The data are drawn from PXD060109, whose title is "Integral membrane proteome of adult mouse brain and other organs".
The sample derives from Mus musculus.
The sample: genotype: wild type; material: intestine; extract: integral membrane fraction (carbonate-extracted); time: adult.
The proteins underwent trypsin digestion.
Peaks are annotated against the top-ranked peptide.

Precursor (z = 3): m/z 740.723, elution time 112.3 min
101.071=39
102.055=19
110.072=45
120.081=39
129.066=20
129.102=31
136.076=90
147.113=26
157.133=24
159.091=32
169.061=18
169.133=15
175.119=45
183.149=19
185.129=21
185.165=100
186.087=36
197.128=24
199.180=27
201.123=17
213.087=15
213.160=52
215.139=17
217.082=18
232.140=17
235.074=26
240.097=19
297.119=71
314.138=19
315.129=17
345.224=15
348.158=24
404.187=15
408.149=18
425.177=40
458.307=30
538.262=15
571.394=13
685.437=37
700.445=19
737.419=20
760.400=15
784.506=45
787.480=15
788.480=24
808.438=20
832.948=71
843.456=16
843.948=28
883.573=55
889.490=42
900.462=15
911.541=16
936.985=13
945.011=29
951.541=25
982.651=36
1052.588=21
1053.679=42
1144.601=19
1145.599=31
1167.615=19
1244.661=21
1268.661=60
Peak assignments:
y1 +R 175.119
y2 +G 232.140
y3 +I 345.224
y4 +L 458.307
y5 +I 571.394
y6 +N 685.437
y7 +V 784.506
y8 +V 883.573
y9 +V 982.651
y10 +A 1053.679
y15²⁺ 832.948
y16²⁺ +L 889.490
b3 +EGQ 315.129
y14-NH3²⁺ 737.419
y17-NH3²⁺ 945.011
b2-H2O 169.061
b3-H2O 297.119
b4-H2O 425.177
b5-H2O 538.262
a1 102.055
immonium Q 101.071
immonium H 110.072
Sequence: EGQQLC(pam)QDGHAVVVNILIGR
Match confidence: medium
Not ruled out: none found
Measured neutral mass: 2219.147 Da